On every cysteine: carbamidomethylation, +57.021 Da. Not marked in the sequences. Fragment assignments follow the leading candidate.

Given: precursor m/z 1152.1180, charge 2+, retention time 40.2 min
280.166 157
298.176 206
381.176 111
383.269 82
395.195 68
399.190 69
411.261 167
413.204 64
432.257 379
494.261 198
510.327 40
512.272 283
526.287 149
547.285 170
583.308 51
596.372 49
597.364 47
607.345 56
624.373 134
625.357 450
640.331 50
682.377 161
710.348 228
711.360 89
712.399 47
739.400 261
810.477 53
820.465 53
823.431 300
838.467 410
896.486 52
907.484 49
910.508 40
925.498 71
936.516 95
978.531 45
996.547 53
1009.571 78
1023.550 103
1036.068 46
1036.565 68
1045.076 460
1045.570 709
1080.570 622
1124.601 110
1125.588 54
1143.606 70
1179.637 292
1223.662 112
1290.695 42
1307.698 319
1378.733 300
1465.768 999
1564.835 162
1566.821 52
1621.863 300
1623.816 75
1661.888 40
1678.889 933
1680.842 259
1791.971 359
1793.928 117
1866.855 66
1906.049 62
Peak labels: y14+ 1465.768; y17+ 1678.889; y21++ iso1 1045.570; y10+ 1080.570; y21++ 1045.076; b6+ 625.357; b9+ 838.467; y4+ 432.257; y18+ 1791.971; y12+ 1307.698; y16+ 1621.863; y7+ 823.431; y13+ 1378.733; y11+ 1179.637; b5+ 512.272; b8+ 739.400; y6+ 710.348; internal PSL 298.176; b5-H2O+ 494.261; y5+ 547.285; internal PSLL 411.261; y15+ 1564.835; b7+ 682.377; internal PSL-H2O 280.166; b13+ 1223.662; b4-H2O+ 381.176; b12+ 1124.601; y9+ 1023.550; y8+ 936.516; b10+ 925.498; p-NH3++ 1143.606; b4+ 399.190; y21-NH3++ 1036.565; internal DPSL 413.204; b6-H2O+ 607.345; a9+ 810.477; b9-H2O+ 820.465; b11+ 996.547; y18++ 896.486; b10-H2O+ 907.484; a6+ 597.364; y21-H2O++ 1036.068; b11-H2O+ 978.531
Rank 1: VDPSLLGGVSAQVGSILYDGSIR
How sure: 99%
Modifications: none
Molecular formula: C101H167N27O34
Precursor mass error: +2.0 ppm
Explained intensity: 86%
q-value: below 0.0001
Taxon: Myxococcus xanthus

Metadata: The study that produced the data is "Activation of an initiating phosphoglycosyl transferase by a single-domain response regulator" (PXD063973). Sample origin: Myxococcus xanthus DK 1622. Experimental condition: strain: DK1622 background; material: cells. Proteolytic enzyme: trypsin. Fragmentation was carried out by HCD, with Orbitrap Exploris 480 as the instrument.